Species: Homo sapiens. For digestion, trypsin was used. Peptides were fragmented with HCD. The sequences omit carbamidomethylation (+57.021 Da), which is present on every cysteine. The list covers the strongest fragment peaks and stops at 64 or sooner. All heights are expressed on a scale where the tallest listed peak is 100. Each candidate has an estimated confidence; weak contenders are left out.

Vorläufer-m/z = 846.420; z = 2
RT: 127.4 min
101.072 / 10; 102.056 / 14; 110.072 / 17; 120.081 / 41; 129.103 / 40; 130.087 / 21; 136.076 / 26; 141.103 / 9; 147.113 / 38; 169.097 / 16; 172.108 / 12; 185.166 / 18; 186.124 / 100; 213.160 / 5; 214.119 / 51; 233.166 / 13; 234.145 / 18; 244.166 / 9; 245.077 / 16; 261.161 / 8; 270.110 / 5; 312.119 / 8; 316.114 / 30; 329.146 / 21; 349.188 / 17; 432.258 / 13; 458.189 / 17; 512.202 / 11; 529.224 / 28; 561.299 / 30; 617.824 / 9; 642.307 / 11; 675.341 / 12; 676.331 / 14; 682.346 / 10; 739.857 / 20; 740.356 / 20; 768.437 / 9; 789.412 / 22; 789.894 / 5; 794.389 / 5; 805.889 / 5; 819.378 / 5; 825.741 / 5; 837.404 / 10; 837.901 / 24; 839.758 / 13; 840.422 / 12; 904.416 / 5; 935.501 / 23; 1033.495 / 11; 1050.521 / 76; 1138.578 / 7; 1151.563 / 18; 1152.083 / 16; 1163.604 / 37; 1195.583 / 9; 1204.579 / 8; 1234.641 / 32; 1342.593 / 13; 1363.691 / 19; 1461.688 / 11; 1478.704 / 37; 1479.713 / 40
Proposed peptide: NVDEAINFIN[Deamidated]EREK
How sure: 0.55
Alternatives: NVDEAIN[Deamidated]FINEREK (prob. 0.40)
The doubt is over which residue is modified.
Taxon: Homo sapiens
Precursor neutral mass: 1690.825 Da
Assignments (best match): E immonium = 102.056, F immonium = 120.081, y1-18 = 129.103, y1-17 = 130.087, y1 = 147.113, a2 = 186.124, b2 = 214.119, int(FI-28) = 233.166, int(DE) = 245.077, int(FI) = 261.161, b3-17 = 312.119, int(DEA) = 316.114, b3 = 329.146, y3 = 432.258, b4 = 458.189, b5-17 = 512.202, b5 = 529.224, y4 = 561.299, y10^2 = 617.824, b6 = 642.307, y5 = 676.331, y11^2 = 682.346, y12^2 = 739.857, y12^2+i = 740.356, y6 = 789.412, parent-18^2 = 837.404, parent-17^2 = 837.901, y8-17 = 1033.495, y8 = 1050.521, y9 = 1163.604, y10 = 1234.641, y11 = 1363.691, y12-17 = 1461.688, y12 = 1478.704, y12+i = 1479.713